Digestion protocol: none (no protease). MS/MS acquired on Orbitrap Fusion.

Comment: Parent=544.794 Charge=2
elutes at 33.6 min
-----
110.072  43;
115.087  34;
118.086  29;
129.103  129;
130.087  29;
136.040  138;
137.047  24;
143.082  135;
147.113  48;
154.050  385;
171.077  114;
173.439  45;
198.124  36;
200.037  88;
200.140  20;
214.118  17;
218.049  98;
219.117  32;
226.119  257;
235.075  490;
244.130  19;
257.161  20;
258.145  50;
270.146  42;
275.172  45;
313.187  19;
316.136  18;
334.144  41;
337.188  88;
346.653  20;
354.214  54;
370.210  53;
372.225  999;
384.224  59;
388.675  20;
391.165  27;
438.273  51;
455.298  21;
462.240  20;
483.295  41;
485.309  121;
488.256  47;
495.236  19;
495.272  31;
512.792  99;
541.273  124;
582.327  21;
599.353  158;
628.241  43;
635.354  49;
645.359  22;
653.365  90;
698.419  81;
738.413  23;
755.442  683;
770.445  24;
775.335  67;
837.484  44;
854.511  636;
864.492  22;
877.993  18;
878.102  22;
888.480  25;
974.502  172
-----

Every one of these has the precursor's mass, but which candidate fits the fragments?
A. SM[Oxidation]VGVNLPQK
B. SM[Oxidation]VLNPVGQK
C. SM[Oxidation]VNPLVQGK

A = SM[Oxidation]VGVNLPQK. b and y ions matched: 11 for A, 6 for B and 5 for C.

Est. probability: 0.99
Fragment annotation:
129.103 y1-H2O
130.087 y1-NH3
147.113 y1
171.077 b2-CH4SO
198.124 int(PQ-CO)
214.118 int(VN)
226.119 int(PQ)
235.075 b2
257.161 y2-H2O
258.145 y2-NH3
270.146 b3-CH4SO
275.172 y2
316.136 b3-H2O
334.144 b3
354.214 y3-H2O
370.210 int(VGVN)
372.225 y3
384.224 int(GVNL)
391.165 b4
485.309 y4
512.792 prec-CH4SO++
582.327 y5-NH3
599.353 y5
653.365 b7-CH4SO
698.419 y6
738.413 y7-NH3
755.442 y7
837.484 y8-NH3
854.511 y8